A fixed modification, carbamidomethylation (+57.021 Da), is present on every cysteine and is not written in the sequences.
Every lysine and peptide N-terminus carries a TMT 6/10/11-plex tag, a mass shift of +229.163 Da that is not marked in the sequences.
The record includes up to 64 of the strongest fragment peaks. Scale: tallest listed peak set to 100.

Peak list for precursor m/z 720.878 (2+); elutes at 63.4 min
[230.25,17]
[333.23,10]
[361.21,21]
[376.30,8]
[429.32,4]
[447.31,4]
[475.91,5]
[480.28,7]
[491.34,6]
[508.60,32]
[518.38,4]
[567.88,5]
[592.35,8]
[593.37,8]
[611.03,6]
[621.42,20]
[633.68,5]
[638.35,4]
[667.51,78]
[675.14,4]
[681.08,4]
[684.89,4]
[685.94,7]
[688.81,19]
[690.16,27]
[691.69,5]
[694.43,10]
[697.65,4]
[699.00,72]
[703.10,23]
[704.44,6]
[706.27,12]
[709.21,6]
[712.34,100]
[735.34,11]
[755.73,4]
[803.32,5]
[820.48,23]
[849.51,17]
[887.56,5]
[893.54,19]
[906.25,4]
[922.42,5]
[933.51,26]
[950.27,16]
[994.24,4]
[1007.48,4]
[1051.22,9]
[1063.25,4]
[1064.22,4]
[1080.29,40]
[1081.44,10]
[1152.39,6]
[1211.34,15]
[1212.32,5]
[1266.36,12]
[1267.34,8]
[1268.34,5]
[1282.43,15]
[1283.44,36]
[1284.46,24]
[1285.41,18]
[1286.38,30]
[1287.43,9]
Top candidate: MFLNNTTTNR
Match probability: 99%
Modifications: only the fixed ones
Elemental formula: C58[13C]4H102N17[15N]O19S
Calculated mass: 1439.7394 Da
Bond coverage: 6 of 9
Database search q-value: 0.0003
Protein match: Transcription factor AP-2-beta (TFAP2B, Q92481)
Protein positions: 431-440
Organism: Homo sapiens
Stretches of unproven order: T7-R10
Ions assigned: a1 = 333.23 | b1 = 361.21 | a2 = 480.28 | y4 = 491.34 | b2 = 508.60 | y5 = 592.35 | a3 = 593.37 | b3 = 621.42 | y6 = 706.27 | precursor-18^2 = 712.34 | b4 = 735.34 | y7-17 = 803.32 | y7 = 820.48 | b5 = 849.51 | a6 = 922.42 | y8 = 933.51 | b6 = 950.27 | y9 = 1080.29 | y9 13C = 1081.44

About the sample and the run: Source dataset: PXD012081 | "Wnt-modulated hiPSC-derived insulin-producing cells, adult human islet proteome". This one is from Homo sapiens. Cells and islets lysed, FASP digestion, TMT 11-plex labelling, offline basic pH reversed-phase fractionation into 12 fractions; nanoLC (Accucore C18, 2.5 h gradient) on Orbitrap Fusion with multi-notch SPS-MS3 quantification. Sample conditions: run type: fraction series; material: hiPSC-derived pancreatic endocrine cells and adult pancreatic islets (mixed in TMT pool); extract: basic pH reversed-phase peptide fraction. Digestion was done with trypsin. Peptides were fragmented with CID and the spectra were recorded on Orbitrap Fusion. Fragments were measured at unit resolution, so match them within 0.5 m/z.